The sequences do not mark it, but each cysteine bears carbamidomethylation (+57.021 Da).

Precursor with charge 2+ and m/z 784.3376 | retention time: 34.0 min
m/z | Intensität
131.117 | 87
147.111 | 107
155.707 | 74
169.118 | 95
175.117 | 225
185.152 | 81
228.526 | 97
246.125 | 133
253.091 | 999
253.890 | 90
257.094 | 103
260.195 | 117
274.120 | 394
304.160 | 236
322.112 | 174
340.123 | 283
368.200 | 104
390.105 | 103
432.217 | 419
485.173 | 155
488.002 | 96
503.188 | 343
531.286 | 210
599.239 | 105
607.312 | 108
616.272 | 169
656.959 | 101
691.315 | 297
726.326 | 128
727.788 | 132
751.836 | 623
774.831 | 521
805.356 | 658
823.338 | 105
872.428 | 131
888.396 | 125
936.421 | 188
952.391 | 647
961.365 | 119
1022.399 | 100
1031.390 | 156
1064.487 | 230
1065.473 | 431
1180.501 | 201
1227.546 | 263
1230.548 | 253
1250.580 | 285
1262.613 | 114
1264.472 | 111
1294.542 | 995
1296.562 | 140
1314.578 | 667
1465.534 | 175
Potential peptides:
  LCNDLM[Oxidation]NCVQER (99%)
PTMs: oxidation on M6
Calculated monoisotopic mass: 1566.6589 Da
Error: +1.1 ppm
Share of listed intensity explained: 47%
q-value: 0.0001
Source protein: Protein kinase C and casein kinase substrate in neurons protein 1 (PACSIN1, Q9BY11)
Location: 38-49
Protein's organism: Homo sapiens
Precursor neutral mass: 1566.661 Da
Residues whose order the peaks leave open: none
Peak identities:
175.117  y1
246.125  a2
274.120  b2
304.160  y2
390.105  int(CND)
432.217  y3
485.173  b4-H2O
503.188  b4
531.286  y4
616.272  b5
691.315  y5
727.788  y11++
805.356  y6
888.396  y7-CH4SO
952.391  y7
1065.473  y8
1180.501  y9
1230.548  y10-CH4SO
1294.542  y10
Another precursor seems to contribute: DHSYQEEAAM[Oxidation]ELK (2+, m/z 783.84): y1 147.111, b2 253.091, y2 260.195, b3 340.123, y5 607.312, y8 936.421, y9 1064.487, y10 1227.546, y11 1314.578

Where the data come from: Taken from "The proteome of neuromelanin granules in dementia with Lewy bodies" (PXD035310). The sample was obtained from Homo sapiens. Protease: trypsin. The peptide ions were fragmented by HCD; the mass spectrometer was Orbitrap Fusion Lumos.